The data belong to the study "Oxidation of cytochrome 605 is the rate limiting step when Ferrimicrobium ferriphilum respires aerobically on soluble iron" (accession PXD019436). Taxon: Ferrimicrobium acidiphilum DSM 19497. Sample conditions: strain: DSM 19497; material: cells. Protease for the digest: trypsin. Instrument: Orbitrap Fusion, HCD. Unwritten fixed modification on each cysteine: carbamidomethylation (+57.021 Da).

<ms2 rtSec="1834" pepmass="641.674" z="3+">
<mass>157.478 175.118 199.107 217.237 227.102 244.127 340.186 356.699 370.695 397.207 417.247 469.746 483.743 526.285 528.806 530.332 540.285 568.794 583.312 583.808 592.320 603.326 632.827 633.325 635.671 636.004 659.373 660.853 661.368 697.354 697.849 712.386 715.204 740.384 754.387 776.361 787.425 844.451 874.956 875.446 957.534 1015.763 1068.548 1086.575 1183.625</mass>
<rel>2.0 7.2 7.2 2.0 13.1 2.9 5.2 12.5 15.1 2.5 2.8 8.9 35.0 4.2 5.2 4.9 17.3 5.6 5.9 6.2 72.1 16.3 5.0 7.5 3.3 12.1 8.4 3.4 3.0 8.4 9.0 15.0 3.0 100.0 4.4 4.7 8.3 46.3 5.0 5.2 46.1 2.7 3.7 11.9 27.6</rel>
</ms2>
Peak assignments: 175.118 (y1 +R); 417.247 (y3 +LE); 530.332 (y4 +I); 659.373 (y5 +E); 787.425 (y6 +Q); 844.451 (y7 +G); 957.534 (y8 +L); 1086.575 (y9 +E); 1183.625 (y10 +P); 592.320 (y10^2); 660.853 (y11^2 +H); 603.326 (b5); 740.384 (b6 +H); 370.695 (b6^2); 483.743 (b8^2 +PE); 540.285 (b9^2 +L); 568.794 (b10^2 +G); 632.827 (b11^2 +Q); 697.354 (b12^2 +E); 874.956 (b15^2 +ILE); 583.312 (y10-H2O^2); 583.808 (y10-NH3^2); 712.386 (a6); 635.671 (precursor-H2O^3); 636.004 (precursor-NH3^3); 199.107 (int(PE-CO)); 227.102 (int(PE)); 340.186 (int(PEL)); 397.207 (int(PELG)); 633.325 (b11^2+i); 697.849 (b12^2+i)
First choice: GREIFHPELGQEILER
How sure: 0.99
Modified residues: none
Elemental formula: C85H135N25O26
Share of listed intensity explained: 89%
Cleavages seen: 10 of 15
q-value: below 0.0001
From protein: Translation initiation factor IF-3 (infC, A0A0D8FSS1)
Protein positions: 107-122
Species: Ferrimicrobium acidiphilum
Measured neutral mass: 1922.000 Da
Residues the ladder does not order: G1-F5, L14-E15